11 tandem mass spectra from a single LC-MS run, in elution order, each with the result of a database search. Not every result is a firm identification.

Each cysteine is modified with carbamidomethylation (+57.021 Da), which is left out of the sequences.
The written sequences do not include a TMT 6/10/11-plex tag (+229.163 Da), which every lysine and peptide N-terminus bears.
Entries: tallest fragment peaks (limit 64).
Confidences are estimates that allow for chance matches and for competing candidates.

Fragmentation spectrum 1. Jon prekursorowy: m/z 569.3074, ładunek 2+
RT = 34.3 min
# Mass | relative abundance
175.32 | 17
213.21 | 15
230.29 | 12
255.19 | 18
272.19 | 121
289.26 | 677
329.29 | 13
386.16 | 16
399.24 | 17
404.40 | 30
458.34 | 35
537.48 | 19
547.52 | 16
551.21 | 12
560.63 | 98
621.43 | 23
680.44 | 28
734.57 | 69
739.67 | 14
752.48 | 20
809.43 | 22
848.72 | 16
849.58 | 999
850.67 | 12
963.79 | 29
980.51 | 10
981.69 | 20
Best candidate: VEYLN[+0.9840]NR
Match probability: 99%
Could also be: none
Monoisotopic mass: 1136.6029 Da
Order taken from the database: none
Annotated peaks: [(849.58, "b5"), (289.26, "y2"), (272.19, "y2-NH3"), (560.63, "p-H2O++"), (734.57, "b4"), (458.34, "b2"), (404.40, "y3"), (963.79, "b6"), (680.44, "y5"), (621.43, "b3"), (809.43, "y6"), (329.29, "b1"), (850.67, "b5 isotope")]

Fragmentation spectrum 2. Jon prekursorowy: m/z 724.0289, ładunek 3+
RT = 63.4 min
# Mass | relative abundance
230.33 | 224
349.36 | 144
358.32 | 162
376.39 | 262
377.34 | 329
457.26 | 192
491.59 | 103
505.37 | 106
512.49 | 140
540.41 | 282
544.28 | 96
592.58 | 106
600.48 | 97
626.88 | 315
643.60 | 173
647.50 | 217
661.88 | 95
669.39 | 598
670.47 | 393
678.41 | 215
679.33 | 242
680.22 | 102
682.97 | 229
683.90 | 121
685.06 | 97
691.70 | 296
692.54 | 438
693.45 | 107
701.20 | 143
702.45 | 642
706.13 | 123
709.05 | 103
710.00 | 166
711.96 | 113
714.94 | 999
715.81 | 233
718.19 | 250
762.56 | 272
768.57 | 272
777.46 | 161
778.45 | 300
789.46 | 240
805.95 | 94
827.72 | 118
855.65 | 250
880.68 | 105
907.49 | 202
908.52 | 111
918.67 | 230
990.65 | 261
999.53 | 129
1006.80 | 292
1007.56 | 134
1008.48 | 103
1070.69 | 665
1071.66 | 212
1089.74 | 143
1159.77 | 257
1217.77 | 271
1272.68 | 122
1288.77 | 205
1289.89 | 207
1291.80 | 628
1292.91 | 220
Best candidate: TETVEEPLEEDEAAK with a sodium ion in place of a proton (+21.982 Da) (unlocalised)
Match probability: 40%
Could also be: none
Annotated peaks: [(626.88, "y9++"), (691.70, "y10++"), (762.56, "y5"), (376.39, "y1"), (718.19, "p-H2O+++"), (789.46, "b5"), (918.67, "b6"), (647.50, "y4"), (358.32, "y1-H2O")]

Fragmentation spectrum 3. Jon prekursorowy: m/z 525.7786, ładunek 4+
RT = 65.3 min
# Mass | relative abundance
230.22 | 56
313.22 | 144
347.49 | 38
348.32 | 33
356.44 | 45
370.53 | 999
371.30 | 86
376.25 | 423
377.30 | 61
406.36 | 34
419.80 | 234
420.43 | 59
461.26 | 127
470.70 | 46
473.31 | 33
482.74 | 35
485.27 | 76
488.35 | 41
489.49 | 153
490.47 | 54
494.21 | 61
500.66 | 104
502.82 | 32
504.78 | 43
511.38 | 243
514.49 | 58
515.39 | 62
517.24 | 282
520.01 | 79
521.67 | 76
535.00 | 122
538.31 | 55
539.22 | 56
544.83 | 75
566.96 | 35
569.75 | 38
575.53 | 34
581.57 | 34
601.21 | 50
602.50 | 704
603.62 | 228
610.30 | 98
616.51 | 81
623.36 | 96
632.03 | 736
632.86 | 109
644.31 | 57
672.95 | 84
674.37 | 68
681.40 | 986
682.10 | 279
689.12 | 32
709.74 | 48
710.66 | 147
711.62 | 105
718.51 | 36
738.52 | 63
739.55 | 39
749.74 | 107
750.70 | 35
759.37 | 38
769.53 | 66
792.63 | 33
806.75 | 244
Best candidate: not identified

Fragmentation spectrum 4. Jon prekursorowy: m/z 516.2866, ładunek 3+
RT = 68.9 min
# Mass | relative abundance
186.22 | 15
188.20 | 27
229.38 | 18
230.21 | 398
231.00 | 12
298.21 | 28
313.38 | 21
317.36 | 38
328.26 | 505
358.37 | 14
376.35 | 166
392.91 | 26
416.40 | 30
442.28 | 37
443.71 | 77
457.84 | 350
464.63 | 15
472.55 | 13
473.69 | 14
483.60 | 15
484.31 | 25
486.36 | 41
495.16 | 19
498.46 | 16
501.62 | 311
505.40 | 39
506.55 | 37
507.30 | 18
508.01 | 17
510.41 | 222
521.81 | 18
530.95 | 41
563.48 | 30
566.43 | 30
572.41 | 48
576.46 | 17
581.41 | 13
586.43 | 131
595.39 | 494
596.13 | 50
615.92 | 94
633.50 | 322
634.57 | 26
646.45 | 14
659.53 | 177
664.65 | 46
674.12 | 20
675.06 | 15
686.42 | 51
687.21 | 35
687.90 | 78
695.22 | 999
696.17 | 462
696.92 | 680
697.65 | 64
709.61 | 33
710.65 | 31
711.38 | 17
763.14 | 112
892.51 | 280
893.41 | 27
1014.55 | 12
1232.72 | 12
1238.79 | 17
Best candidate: SVFTVEGAEK with a sodium ion in place of a proton (+21.982 Da) (unlocalised)
Match probability: 40%
Could also be: none
Annotated peaks: [(457.84, "b6++"), (633.50, "y4"), (510.41, "p-H2O+++"), (376.35, "y1"), (586.43, "b9++"), (615.92, "y9++"), (664.65, "b4"), (486.36, "b7++"), (505.40, "y2"), (442.28, "y6++"), (566.43, "y8++"), (416.40, "b2"), (563.48, "b3"), (634.57, "y4 isotope"), (392.91, "y5++")]

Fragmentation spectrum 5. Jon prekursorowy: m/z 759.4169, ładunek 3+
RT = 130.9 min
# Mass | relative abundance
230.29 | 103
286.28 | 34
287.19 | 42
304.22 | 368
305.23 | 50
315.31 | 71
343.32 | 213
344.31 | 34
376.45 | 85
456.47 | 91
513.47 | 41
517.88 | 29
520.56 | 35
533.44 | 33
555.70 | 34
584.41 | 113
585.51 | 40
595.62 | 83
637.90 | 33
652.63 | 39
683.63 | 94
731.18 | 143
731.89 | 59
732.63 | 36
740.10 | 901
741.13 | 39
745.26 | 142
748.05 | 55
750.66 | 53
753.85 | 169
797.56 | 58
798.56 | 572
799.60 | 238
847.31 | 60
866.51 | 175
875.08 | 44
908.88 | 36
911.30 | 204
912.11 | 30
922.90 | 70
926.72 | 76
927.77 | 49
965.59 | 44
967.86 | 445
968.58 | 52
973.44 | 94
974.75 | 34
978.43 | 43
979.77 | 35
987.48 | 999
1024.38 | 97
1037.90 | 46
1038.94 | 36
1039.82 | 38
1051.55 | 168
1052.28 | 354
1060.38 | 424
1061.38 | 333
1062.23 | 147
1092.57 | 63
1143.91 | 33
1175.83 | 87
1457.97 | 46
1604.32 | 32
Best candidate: unidentified

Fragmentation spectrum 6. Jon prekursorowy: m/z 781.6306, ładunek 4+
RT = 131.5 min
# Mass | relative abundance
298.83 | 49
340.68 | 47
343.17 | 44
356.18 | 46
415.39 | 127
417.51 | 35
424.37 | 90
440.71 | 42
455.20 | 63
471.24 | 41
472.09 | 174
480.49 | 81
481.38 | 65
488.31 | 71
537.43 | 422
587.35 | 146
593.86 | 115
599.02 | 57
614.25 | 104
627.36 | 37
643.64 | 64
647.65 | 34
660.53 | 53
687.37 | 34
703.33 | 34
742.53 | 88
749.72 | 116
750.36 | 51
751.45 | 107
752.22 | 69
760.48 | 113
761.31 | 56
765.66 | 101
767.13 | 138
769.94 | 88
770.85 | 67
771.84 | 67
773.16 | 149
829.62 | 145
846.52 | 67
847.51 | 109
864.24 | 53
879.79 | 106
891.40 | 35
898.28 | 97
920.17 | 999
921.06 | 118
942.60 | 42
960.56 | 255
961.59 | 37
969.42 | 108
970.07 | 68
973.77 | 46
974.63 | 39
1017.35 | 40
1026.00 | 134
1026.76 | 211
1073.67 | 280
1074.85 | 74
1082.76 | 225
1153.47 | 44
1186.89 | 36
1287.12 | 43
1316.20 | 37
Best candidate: EDGTQSLIIVPASPSDSGEWTVVAQNR, carrying a calcium ion in place of two protons (+37.947 Da) at an undetermined site
Match probability: 40%
Could also be: none
Annotated peaks: [(920.17, "y17++"), (537.43, "b8++"), (1073.67, "b8"), (960.56, "b7"), (1082.76, "y20++"), (587.35, "y5"), (1026.00, "y19++"), (760.48, "b5"), (847.51, "b6"), (969.42, "y18++"), (424.37, "b6++"), (742.53, "b5-H2O"), (1074.85, "b8 isotope"), (488.31, "y4"), (761.31, "b5 isotope"), (942.60, "b7-H2O"), (961.59, "b7 isotope")]

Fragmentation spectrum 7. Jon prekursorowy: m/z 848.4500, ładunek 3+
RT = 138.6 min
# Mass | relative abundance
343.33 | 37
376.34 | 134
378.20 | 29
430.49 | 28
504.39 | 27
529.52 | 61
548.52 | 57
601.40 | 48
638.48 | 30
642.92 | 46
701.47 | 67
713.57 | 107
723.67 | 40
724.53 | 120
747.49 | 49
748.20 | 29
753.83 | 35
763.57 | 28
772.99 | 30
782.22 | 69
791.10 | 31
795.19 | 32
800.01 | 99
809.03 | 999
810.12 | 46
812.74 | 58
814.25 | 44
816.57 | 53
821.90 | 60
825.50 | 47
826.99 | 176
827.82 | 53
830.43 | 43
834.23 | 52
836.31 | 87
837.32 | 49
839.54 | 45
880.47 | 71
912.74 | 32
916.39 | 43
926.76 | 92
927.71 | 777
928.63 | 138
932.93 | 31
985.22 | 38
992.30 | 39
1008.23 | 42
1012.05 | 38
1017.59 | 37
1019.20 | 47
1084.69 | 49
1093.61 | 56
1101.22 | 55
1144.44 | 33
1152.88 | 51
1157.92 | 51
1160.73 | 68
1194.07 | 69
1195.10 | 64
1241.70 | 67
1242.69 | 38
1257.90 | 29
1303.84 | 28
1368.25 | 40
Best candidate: LSVLAVDPSSCTSGGSLLGDK + a sodium ion in place of a proton (+21.982 Da) (site open)
Match probability: 40%
Could also be: none
Annotated peaks: [(809.03, "y14++"), (927.71, "b7"), (928.63, "b7 isotope"), (376.34, "y1"), (713.57, "b5"), (800.01, "y14-H2O++"), (529.52, "b3"), (812.74, "b6"), (1101.22, "y20++"), (1008.23, "y18++"), (343.33, "b1"), (430.49, "b2")]

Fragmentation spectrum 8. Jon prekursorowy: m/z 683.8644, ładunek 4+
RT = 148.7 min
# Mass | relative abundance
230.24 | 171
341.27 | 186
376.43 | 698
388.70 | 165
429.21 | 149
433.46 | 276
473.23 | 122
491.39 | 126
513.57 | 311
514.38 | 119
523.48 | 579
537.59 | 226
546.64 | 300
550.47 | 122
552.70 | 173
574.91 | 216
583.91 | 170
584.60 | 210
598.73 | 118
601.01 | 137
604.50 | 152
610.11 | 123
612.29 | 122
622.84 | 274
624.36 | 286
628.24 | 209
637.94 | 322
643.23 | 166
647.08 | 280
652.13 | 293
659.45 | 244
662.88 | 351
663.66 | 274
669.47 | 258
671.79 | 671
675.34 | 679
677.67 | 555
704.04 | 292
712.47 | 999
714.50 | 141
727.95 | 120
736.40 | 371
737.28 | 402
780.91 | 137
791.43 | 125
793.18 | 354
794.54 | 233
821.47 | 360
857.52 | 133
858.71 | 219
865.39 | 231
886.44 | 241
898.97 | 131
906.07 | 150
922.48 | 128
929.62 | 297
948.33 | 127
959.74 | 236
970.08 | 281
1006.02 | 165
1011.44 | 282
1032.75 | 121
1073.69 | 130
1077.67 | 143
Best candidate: unassigned

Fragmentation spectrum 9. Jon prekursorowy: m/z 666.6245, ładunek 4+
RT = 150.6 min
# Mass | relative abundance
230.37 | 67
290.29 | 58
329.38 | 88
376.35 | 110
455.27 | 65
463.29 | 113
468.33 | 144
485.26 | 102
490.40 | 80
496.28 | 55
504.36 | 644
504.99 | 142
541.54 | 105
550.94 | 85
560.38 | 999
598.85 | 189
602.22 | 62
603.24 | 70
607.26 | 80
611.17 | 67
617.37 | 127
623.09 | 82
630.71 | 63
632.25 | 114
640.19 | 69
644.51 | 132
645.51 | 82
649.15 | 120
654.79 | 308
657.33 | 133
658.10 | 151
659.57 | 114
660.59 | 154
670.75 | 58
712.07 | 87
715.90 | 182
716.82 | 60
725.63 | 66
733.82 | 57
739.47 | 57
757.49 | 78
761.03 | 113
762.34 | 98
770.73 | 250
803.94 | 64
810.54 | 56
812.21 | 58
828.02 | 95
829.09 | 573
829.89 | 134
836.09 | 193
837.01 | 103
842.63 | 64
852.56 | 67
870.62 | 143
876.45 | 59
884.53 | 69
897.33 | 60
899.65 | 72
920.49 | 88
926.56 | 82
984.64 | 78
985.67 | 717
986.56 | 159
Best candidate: VLIVSEDPELPYMRPPLSK with a sodium ion in place of a proton (+21.982 Da); the site is not settled
Match probability: 90%
Could also be: none
Annotated peaks: [(560.38, "y12+++"), (985.67, "b7"), (654.79, "b4"), (770.73, "y5"), (598.85, "y13+++"), (715.90, "y10++"), (986.56, "b7 isotope"), (870.62, "b6"), (617.37, "b9++"), (659.57, "y9++"), (463.29, "y2"), (376.35, "y1"), (329.38, "b1"), (926.56, "y6"), (852.56, "b6-H2O"), (611.17, "y8++"), (803.94, "b12++"), (842.63, "a6")]

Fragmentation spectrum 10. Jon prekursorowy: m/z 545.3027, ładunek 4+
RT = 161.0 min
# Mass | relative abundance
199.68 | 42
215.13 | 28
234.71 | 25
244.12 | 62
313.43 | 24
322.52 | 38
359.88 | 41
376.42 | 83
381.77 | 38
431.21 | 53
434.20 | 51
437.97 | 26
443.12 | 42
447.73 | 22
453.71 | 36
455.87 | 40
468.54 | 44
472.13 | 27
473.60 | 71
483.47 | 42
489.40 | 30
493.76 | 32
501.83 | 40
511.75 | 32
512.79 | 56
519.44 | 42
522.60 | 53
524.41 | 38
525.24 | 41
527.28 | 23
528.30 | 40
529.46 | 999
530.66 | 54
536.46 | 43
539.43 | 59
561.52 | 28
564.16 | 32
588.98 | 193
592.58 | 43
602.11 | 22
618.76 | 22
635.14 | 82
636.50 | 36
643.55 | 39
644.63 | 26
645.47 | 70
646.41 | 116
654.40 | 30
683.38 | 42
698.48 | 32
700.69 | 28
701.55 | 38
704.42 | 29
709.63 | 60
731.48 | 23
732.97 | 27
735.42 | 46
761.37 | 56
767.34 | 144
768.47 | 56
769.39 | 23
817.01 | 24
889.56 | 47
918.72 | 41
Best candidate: M[+15.9949]GLVDQLVEPLGPGIK and a calcium ion in place of two protons (+37.947 Da), position not fixed by the fragments
Match probability: 90%
Could also be: none
Annotated peaks: [(529.46, "b3-H2O or y3-NH3"), (588.98, "y9++"), (767.34, "y12++"), (646.41, "b4"), (376.42, "y1"), (635.14, "b9++"), (761.37, "b5"), (434.20, "b2"), (889.56, "b6"), (643.55, "y4"), (489.40, "y2")]

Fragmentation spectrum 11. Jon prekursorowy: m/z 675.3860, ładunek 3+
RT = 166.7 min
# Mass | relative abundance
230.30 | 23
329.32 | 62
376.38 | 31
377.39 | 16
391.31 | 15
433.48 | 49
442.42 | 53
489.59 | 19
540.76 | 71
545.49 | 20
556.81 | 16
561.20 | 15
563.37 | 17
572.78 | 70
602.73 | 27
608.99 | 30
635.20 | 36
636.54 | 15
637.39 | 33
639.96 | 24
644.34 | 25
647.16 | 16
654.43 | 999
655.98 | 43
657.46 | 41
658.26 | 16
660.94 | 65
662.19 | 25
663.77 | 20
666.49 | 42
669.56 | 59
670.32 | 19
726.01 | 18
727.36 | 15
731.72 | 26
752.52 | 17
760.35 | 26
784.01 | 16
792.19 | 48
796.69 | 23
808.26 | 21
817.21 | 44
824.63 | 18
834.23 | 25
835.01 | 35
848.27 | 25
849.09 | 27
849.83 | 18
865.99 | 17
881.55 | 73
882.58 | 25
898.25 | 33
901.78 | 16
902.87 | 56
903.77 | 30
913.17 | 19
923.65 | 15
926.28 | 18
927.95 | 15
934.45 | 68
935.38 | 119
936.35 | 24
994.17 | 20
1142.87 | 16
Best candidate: VIGGLPDVVTIM[+15.9949]EGK and a sodium ion in place of a proton (+21.982 Da), position not fixed by the fragments
Match probability: 40%
Could also be: none
Annotated peaks: [(881.55, "b7"), (329.32, "b1"), (669.56, "b5"), (442.42, "b2"), (433.48, "y2"), (792.19, "y13++"), (376.38, "y1"), (882.58, "b7 isotope"), (796.69, "b13++")]

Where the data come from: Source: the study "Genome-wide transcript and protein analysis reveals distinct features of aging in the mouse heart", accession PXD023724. Taxonomy: Mus musculus. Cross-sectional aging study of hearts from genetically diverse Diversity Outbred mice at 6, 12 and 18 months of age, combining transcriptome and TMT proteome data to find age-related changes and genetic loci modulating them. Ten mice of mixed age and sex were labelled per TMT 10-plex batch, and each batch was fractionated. Recorded for this sample: strain: Diversity Outbred; material: heart; mixed in run: 10 mice of ages 6, 12 and 18 months, both sexes. The proteins underwent trypsin digestion. MS/MS on Orbitrap Fusion, fragmentation by CID. Fragment tolerance: 0.5 m/z.